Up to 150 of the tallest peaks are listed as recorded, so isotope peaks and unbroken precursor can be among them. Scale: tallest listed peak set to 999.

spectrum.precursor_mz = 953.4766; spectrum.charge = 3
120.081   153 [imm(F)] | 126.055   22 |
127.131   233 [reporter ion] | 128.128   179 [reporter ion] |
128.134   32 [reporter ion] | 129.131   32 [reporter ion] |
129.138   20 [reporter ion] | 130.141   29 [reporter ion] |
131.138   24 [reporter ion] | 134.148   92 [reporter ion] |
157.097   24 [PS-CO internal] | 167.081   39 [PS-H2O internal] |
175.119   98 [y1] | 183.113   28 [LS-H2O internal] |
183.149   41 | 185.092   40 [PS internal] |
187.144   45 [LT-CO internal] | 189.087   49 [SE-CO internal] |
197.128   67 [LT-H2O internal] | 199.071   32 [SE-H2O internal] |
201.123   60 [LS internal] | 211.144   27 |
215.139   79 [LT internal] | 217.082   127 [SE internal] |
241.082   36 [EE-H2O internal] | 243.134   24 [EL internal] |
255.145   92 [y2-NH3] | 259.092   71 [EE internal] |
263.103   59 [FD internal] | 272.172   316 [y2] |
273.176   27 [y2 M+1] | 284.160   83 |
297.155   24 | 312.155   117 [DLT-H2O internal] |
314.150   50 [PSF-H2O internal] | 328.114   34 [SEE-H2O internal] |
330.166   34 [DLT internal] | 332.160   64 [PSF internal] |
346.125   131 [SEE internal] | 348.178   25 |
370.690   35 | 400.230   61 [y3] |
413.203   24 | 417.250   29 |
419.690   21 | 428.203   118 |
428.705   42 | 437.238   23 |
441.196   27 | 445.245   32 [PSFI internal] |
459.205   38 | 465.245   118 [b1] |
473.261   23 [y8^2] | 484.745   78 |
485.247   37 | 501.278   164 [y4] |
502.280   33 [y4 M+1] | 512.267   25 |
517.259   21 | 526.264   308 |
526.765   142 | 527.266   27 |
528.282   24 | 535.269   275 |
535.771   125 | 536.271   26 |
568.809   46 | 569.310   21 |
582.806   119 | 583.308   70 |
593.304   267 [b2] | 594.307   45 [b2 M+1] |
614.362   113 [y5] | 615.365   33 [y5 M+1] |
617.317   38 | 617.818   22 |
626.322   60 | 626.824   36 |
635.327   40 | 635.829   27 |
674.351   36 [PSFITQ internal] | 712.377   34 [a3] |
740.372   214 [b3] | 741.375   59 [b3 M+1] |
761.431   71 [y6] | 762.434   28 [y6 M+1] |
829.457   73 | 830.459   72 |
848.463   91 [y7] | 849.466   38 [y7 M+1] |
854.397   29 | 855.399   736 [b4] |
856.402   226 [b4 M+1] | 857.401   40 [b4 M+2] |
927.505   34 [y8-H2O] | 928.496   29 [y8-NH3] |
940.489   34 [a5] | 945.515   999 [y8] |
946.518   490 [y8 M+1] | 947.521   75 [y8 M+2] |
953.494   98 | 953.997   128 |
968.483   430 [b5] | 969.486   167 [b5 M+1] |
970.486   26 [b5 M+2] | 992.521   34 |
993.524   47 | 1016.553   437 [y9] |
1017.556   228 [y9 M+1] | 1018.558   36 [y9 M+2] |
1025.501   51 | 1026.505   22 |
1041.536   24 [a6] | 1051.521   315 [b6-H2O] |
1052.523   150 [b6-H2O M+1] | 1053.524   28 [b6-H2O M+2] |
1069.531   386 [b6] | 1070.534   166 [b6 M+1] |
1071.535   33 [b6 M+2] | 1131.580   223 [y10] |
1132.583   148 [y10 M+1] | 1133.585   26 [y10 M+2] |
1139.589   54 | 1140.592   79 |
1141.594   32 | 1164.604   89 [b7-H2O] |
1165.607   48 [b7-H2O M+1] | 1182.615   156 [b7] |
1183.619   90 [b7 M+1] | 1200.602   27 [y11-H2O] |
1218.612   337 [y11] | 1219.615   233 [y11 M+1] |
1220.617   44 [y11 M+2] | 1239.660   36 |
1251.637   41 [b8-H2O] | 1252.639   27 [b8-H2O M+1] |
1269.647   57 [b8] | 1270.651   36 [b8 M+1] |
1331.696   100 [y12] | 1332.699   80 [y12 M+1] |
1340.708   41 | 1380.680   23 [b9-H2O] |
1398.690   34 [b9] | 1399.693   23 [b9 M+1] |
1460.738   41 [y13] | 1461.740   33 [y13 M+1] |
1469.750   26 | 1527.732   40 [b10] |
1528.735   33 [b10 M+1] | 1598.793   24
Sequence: (+304.21)-C(+57.02)QFDLTLSEELSDAPSFITQPR
Conf.: 0.99
Formula: C119[13C]7H197N29[15N]2O42S
Share of listed intensity explained: 79%
Protein: Titin (Ttn, A2ASS6)
Protein positions: 34909-34930
Protein's organism: Mus musculus

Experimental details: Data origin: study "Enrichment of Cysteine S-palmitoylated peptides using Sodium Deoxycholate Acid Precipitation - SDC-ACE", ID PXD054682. The study covers Acyrthosiphon pisum and Mus musculus. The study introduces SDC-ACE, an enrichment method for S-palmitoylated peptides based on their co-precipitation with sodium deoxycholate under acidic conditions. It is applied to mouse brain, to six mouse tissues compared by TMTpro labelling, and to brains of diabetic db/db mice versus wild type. Sample conditions: material: tissue membrane protein fraction (pooled TMT mix of six tissues); tmt channels: kidney, heart, brain, liver, brown adipose tissue, white adipose tissue (2 replicates each), tissue mixture; extract: SDC-ACE enriched de-palmitoylated peptides; method: TMTpro labelling, high pH RP fractionation, Orbitrap Exploris 480, HCD; fraction: high pH fraction 04. The protease here was trypsin. Precursors were fragmented using HCD.